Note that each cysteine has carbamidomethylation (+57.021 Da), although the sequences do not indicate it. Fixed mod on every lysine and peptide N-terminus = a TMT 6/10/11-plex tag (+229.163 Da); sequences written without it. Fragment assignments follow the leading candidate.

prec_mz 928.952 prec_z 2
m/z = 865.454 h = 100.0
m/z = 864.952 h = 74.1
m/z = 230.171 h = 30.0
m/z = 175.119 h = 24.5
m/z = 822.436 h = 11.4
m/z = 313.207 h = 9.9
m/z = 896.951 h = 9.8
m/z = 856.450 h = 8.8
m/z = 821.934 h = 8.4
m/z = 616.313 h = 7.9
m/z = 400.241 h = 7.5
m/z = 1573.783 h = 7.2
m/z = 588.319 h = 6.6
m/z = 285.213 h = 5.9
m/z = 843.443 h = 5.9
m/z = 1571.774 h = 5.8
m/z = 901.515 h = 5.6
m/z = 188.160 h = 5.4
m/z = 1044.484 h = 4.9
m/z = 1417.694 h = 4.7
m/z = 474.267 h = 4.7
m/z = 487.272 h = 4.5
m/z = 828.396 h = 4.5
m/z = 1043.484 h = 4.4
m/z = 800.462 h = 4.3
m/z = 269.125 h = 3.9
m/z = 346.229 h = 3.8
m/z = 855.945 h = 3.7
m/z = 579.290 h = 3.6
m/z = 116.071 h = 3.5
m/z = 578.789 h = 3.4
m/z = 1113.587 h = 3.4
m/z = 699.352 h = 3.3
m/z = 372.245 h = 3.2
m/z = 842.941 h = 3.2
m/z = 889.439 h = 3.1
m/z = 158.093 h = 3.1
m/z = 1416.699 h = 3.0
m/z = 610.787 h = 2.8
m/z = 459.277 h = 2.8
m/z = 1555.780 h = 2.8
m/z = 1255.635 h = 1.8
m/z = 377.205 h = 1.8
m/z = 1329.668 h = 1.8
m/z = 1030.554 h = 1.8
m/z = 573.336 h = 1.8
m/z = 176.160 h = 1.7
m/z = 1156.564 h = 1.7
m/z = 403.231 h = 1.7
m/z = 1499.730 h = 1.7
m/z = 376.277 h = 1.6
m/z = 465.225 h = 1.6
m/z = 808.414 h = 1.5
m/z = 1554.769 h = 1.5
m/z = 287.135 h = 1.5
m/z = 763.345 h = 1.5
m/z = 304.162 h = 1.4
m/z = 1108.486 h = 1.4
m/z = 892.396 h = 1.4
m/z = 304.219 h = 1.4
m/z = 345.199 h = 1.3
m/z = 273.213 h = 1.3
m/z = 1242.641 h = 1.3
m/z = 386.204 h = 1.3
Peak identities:
158.093,y1-NH3+
175.119,y1+
230.171,cleaved tag
287.135,y2-NH3+
304.162,y2+
377.205,b1+
386.204,y3-NH3+
400.241,b2-CH4SO+
403.231,y3+
474.267,y4+
487.272,b3-CH4SO+
573.336,y5+
616.313,b4-CH4SO+
763.345,b5-CH4SO+
800.462,y7+
892.396,b6-CH4SO+
896.951,precursor-CH4SO++
901.515,y8+
1030.554,y9+
1113.587,y10-CH4SO+
1242.641,y11-CH4SO+
1329.668,y12-CH4SO+
1416.699,y13-CH4SO+
1417.694,y13-CH4SO+ isotope
First choice: M(+15.99)SSEM(+15.99)ETNIVAVER
ID confidence: fairly high, 90%
Modified residues: oxidation on M1 and oxidation on M5; Intensity explained: 29%; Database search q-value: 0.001; Protein's organism: Mus musculus; Neutral mass: 1855.889 Da

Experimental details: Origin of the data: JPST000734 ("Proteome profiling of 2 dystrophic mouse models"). Sample species: Mus musculus. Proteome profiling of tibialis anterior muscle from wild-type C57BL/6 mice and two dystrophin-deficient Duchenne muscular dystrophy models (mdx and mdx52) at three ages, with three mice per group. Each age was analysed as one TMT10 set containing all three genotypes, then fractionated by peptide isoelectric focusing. Conditions of this sample: strain: C57BL/6 background; material: tibialis anterior muscle; health: mixed: healthy and Duchenne muscular dystrophy models; time: 16 weeks of age; multiplexed genotypes: wild type, mdx, mdx52 (3 mice each); fraction: IEF fraction 34. Protein digestion was performed with trypsin. MS2 spectra: HCD, acquired on Q Exactive.